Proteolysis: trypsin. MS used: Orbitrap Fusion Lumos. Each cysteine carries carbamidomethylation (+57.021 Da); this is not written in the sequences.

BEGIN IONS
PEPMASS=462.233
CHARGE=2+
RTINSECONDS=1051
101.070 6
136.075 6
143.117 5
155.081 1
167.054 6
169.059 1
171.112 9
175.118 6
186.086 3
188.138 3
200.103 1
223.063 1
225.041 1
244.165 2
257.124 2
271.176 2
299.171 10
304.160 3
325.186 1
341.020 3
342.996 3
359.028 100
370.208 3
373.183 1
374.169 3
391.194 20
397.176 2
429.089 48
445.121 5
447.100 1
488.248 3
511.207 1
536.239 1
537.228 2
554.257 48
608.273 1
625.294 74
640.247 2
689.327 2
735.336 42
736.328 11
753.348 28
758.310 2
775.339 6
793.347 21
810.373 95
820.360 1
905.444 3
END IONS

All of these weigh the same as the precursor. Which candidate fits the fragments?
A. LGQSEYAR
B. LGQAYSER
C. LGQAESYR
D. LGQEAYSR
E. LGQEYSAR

B fits best. Matches (b and y ions) = 6 for A, 10 for B, 8 for C, 6 for D and 6 for E.

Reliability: 99%
Fragment matches: 101.070 [imm Q]; 136.075 [imm Y]; 143.117 [a2]; 171.112 [b2]; 175.118 [y1]; 186.086 [GQ internal]; 200.103 [QA internal]; 257.124 [GQA internal]; 271.176 [a3]; 299.171 [b3]; 304.160 [y2]; 370.208 [b4]; 373.183 [y3-H2O]; 374.169 [y3-NH3]; 391.194 [y3]; 397.176 [y7-NH3(2+)]; 536.239 [y4-H2O]; 537.228 [y4-NH3]; 554.257 [y4]; 608.273 [y5-NH3]; 625.294 [y5]; 735.336 [y6-H2O]; 736.328 [y6-NH3]; 753.348 [y6]; 793.347 [y7-NH3]; 810.373 [y7]